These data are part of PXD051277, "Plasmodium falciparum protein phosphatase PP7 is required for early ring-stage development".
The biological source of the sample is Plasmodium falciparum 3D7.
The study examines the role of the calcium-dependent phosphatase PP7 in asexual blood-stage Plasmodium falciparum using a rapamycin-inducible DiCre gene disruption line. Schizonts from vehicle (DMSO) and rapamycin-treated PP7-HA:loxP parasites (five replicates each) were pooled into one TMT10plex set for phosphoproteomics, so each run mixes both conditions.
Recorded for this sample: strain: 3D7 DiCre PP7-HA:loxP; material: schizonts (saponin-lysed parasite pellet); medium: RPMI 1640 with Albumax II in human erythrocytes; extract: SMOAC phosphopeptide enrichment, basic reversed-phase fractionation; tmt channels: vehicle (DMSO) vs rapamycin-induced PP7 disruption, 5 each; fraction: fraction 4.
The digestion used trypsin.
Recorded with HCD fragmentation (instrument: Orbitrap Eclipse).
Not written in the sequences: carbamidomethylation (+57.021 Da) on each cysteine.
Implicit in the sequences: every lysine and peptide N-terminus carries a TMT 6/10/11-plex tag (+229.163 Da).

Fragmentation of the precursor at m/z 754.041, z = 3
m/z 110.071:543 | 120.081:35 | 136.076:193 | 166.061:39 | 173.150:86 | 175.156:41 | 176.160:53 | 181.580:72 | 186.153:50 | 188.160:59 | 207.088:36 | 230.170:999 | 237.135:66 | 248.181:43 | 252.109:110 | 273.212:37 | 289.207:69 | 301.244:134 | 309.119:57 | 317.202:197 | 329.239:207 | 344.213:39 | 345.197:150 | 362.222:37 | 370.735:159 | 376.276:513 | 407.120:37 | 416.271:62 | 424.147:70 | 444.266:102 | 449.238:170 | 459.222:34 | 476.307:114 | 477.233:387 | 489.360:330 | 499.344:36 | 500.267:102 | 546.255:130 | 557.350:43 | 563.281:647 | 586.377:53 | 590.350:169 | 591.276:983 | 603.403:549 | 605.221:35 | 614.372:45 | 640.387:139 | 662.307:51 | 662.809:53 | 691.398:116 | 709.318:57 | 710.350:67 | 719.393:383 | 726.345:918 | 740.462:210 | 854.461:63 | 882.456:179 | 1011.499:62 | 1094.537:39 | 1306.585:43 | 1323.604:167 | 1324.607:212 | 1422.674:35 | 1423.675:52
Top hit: VFNEYET[+79.9663]NDVHNIK
P(correct): 99%
Modified residues: phosphorylation on T7
Theoretical neutral mass: 2259.0979 Da
Intensity explained: 51%
Cleavages seen: 10 of 13
Stretches of unproven order: T7-V10
What each peak is:
y1: 376.276
y2: 489.360
y3: 603.403
y4: 740.462
y4²⁺: 370.735
b1: 329.239
b2: 476.307
b3: 590.350
b4: 719.393
b5: 882.456
b6: 1011.499
y3-NH3: 586.377
y4-NH3²⁺: 362.222
b7-H3PO4: 1094.537
b9-H3PO4: 1323.604
b10-H3PO4: 1422.674
a1: 301.244
a4: 691.398
a5: 854.461
imm H: 110.071
imm F: 120.081
imm Y: 136.076
tag ion: 230.170
b9-H3PO4 iso1: 1324.607
b10-H3PO4 iso1: 1423.675